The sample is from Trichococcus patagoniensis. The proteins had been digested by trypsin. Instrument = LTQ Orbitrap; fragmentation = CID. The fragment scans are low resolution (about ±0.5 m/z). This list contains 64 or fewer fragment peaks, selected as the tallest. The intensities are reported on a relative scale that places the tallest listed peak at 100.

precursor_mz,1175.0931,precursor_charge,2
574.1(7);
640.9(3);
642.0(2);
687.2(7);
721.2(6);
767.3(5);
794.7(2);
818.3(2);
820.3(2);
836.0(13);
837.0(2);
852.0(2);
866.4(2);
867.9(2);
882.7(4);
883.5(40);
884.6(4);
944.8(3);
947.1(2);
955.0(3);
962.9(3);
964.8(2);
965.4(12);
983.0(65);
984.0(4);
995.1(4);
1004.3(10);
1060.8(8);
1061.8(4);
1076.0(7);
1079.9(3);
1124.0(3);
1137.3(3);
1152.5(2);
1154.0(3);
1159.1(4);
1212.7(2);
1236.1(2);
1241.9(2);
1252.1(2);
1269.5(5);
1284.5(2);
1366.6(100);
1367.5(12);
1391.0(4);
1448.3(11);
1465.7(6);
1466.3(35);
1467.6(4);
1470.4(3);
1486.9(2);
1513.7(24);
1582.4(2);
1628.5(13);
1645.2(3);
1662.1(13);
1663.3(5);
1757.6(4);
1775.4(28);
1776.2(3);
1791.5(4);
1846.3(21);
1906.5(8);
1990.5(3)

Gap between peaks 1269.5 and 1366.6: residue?
The interval measures 97.1 and matches proline (P), residue mass 97.1.

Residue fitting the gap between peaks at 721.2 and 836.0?
Spacing 114.8 -> aspartate (D), residue mass 115.0.

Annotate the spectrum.
- y6, 574.1
- y7 +I, 687.2
- y9 +PV, 883.5
- y13, 1269.5
- y14 +P, 1366.6
- y15 +F, 1513.7
- y16 +D, 1628.5
- y18 +DY, 1906.5
- y19^2 +T, 1004.3
- y20^2 +L, 1060.8
- b6, 721.2
- b7 +D, 836.0
- b8 +F, 983.0
- b10 +PG, 1137.3
- b13 +DDV, 1466.3
- b16 +PVI, 1775.4
- y9-NH3, 866.4
- b7-H2O, 818.3
- b13-H2O, 1448.3
- b16-H2O, 1757.6
- b8-H2O or y10-NH3, 965.4
- b7 isotope, 837.0
- y9 isotope, 884.6
- b8 isotope, 984.0
- b16 isotope, 1776.2

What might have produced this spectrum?
DLLTDYDFPGDDVPVIAGSALR
Conf.: firm, 99%

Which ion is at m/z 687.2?
m/z 687.2 represents y7, namely the last 7 residues (IAGSALR), charge 1+.

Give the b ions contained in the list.
b6, b7, b8, b10, b13 and b16.

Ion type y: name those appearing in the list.
y6, y7, y9, y13, y14, y15, y16, y18, y19 and y20.